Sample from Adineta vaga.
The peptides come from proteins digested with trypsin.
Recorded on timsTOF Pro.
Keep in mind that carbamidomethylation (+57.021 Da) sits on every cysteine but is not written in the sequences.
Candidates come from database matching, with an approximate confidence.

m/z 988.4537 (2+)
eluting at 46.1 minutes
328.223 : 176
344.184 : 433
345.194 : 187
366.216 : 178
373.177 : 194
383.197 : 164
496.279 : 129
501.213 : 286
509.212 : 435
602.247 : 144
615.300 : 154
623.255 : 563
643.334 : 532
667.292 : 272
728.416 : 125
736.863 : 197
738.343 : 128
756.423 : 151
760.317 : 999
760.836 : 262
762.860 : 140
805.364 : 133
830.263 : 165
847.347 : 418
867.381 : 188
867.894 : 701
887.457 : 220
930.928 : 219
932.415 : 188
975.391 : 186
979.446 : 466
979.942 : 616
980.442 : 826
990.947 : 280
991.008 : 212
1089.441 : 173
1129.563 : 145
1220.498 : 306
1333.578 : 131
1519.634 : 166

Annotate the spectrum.
ion	m/z
y4	509.212
y5 +N	623.255
y6 +H	760.317
y7 +S	847.347
y8 +Q	975.391
y9 +N	1089.441
y10 +M	1220.498
y11 +L	1333.578
y11++	667.292
y13 +GE	1519.634
y15++ +TL	867.381
b3 +LET	344.184
b6 +LGE	643.334
b7 +L	756.423
b8 +M	887.457
b10 +NQ	1129.563
b5-H2O	496.279
a7	728.416
prec-H2O++	979.446
prec-NH3++	979.942
prec-NH3++ isotope	980.442

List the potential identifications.
LETLGELMNQSHNSCSR - almost certain, 99%

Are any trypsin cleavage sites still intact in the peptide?
Missed cleavages: none.

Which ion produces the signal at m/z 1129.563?
The peak at m/z 1129.563 belongs to b10, i.e. the first 10 residues (LETLGELMNQ), charge 1+.

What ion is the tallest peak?
The ion at m/z 760.317 is y6, corresponding to the last 6 residues (HNSCSR), charge 1+.